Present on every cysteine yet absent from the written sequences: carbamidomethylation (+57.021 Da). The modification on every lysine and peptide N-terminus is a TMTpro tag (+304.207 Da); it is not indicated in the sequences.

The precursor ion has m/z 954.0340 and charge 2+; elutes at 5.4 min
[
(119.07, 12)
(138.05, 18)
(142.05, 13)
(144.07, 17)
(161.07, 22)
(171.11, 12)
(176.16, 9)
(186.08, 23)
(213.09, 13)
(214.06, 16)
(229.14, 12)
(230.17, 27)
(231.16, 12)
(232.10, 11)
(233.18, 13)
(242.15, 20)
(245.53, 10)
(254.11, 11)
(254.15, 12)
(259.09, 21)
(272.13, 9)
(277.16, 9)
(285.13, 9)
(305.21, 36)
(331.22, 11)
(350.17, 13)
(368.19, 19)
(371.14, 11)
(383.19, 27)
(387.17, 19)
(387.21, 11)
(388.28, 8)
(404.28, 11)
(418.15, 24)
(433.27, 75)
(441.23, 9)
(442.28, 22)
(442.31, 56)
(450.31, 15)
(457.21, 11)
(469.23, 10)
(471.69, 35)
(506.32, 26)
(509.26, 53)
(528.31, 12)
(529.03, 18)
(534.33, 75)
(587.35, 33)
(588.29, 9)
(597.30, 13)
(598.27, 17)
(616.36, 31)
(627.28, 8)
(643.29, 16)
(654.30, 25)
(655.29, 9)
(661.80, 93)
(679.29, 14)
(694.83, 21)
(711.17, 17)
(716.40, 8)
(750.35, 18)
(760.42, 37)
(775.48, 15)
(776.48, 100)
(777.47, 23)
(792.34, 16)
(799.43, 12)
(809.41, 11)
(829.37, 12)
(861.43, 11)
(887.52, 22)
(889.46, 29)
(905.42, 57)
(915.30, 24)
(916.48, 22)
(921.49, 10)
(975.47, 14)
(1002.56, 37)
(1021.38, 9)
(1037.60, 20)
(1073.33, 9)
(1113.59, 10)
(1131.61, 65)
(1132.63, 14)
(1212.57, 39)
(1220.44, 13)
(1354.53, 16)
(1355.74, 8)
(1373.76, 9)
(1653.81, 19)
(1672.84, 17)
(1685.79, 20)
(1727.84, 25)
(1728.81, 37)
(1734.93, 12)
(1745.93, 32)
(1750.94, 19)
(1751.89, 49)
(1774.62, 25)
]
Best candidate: QTPEELEPVEK
Posterior probability: 0.98
Mods: only the fixed ones | Calculated monoisotopic mass: 1906.0545 Da | Explained intensity: 25% | Cleavages seen: 6 of 10 | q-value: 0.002 | From protein: Microtubule-associated protein 1B (MAP1B, P46821) | Location: 907-917 | Taxon: Homo sapiens | Cleavage: one end was not made by the enzyme | Stretches of unproven order: P3-E4, P8-K11
Peak labels:
y4: 776.48
b1: 433.27
b2: 534.33
b7: 1131.61
b4: 760.42
b6: 1002.56
intact tag: 305.21
b5: 889.46
a2: 506.32
y5-H2O: 887.52
int(PEELE): 598.27
b7-H2O: 1113.59
int(PEEL): 469.23
y9: 1373.76
y9-H2O: 1355.74

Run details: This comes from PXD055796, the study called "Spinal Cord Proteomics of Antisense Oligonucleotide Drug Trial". Biological source: Homo sapiens. Sample details: run type: fraction series; material: spinal cord tissue; extract: high-pH reversed-phase peptide fraction; fraction: 43. Peptides were produced with trypsin as the protease. Fragment spectra were generated by HCD and measured on Orbitrap Astral.